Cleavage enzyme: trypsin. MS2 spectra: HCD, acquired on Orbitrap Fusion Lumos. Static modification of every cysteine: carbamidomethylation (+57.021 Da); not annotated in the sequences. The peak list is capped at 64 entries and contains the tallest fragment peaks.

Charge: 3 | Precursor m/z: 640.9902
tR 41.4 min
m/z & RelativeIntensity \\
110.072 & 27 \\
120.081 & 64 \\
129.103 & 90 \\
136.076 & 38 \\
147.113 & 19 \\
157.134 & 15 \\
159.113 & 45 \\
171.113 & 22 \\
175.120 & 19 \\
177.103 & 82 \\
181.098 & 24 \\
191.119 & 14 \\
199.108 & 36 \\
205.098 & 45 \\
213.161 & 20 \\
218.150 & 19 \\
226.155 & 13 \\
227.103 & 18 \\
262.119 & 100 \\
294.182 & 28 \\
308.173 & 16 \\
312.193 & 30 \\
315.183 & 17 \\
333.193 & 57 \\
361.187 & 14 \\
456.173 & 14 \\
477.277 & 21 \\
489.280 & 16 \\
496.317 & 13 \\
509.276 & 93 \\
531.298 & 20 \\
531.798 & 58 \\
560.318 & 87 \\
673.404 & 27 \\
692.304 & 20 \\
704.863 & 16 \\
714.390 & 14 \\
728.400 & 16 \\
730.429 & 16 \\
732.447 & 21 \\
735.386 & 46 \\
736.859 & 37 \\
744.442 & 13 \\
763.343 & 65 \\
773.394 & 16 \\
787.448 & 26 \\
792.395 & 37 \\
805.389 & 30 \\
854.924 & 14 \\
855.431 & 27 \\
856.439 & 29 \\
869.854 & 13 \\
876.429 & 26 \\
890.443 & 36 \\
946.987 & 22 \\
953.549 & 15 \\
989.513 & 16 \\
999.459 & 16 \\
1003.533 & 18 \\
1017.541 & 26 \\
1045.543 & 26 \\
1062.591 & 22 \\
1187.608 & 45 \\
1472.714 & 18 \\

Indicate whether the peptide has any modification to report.
No, none to report.

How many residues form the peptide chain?
Number of residues: 19.

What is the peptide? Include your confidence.
HYDYLAIGGGSGGIASINR (prob. 99%)

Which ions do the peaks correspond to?
H immonium: 110.072
Y immonium: 136.076
y1: 175.120
y4: 489.280
y5: 560.318
y6: 673.404
b5: 692.304
y7: 730.429
b6: 763.343
y8: 787.448
b7: 876.429
y12: 1045.543
Probable co-eluting peptide: GFGVPTLIAVHPENDPKGEGM[+15.9949]AIAK (4+), giving y1 147.113, b2 205.098, y2 218.150, b3 262.119, b4 361.187, y8 792.395, y10 1017.541, y14 1472.714